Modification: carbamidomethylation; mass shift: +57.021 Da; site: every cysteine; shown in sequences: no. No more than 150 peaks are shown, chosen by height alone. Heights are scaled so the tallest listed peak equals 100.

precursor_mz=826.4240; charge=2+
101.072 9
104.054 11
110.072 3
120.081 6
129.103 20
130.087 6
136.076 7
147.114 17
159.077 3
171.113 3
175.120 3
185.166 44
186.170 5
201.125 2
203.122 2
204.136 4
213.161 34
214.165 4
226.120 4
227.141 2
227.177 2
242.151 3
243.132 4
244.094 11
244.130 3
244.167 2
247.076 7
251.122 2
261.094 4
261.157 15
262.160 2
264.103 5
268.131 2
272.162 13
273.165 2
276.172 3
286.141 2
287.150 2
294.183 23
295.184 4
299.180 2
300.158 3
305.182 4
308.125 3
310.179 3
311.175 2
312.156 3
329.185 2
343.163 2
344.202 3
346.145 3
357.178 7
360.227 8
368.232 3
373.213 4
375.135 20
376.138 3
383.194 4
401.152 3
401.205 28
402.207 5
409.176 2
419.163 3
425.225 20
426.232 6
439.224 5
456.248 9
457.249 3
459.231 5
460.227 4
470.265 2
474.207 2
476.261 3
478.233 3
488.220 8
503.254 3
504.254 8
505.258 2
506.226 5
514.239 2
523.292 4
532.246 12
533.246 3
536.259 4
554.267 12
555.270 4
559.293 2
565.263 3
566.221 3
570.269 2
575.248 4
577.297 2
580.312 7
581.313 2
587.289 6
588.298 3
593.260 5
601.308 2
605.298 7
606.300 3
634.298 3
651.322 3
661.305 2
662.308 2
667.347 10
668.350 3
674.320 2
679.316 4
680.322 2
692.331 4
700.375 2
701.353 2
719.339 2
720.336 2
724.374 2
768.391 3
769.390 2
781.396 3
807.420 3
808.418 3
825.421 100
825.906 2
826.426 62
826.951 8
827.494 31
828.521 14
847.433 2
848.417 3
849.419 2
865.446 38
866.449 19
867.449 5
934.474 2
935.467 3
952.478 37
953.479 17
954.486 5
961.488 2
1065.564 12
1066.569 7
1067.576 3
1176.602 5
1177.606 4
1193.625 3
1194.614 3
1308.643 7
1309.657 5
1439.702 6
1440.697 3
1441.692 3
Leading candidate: LVMDQLSPTSGYVNK (99%)
Formula: C72H118N18O24S; Precursor error: +2.9 ppm; Explained intensity: 54%; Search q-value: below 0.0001; Protein's organism: Candida albicans; Precursor neutral mass: 1650.833 Da
Peak identities: 147.114: y1 | 261.157: y2 | 360.227: y3 | 523.292: y4 | 580.312: y5 | 667.347: y6 | 768.391: y7 | 865.446: y8 | 952.478: y9 | 1065.564: y10 | 1193.625: y11 | 1308.643: y12 | 1439.702: y13 | 213.161: b2 | 344.202: b3 | 459.231: b4 | 587.289: b5 | 700.375: b6 | 129.103: y1-H2O | 130.087: y1-NH3 | 244.130: y2-NH3 | 847.433: y8-H2O | 848.417: y8-NH3 | 934.474: y9-H2O | 1176.602: y11-NH3 | 185.166: a2 | 559.293: a5 | 826.426: precursor^2 | 201.125: int LS | 242.151: int QL | 244.094: int DQ | 247.076: int MD | 268.131: int SPT-H2O | 286.141: int SPT | 308.125: int SGY | 311.175: int QLS-H2O | 329.185: int QLS | 343.163: int PTSG | 346.145: int VMD | 357.178: int DQL | 375.135: int MDQ | 409.176: int TSGY | 474.207: int VMDQ | 488.220: int MDQL | 506.226: int PTSGY | 605.298: int PTSGYV | 101.072: Imm-Q | 104.054: Imm-M | 136.076: Imm-Y | 186.170: a2 isotope | 214.165: b2 isotope | 262.160: y2 isotope | 376.138: int MDQ isotope | 581.313: y5 isotope | 606.300: int PTSGYV isotope | 668.350: y6 isotope | 769.390: y7 isotope | 849.419: y8-NH3 isotope | 866.449: y8 isotope | 867.449: y8 2nd isotope | 953.479: y9 isotope | 954.486: y9 2nd isotope | 1066.569: y10 isotope | 1067.576: y10 2nd isotope | 1177.606: y11-NH3 isotope | 1309.657: y12 isotope | 1440.697: y13 isotope | 1441.692: y13 2nd isotope

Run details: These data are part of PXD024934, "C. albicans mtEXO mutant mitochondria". This one is from Candida albicans. Sample details: material: isolated mitochondria; extract: FASP trypsin digest. The protease used was trypsin. The spectra come from LTQ Orbitrap Elite, and fragmentation was by HCD.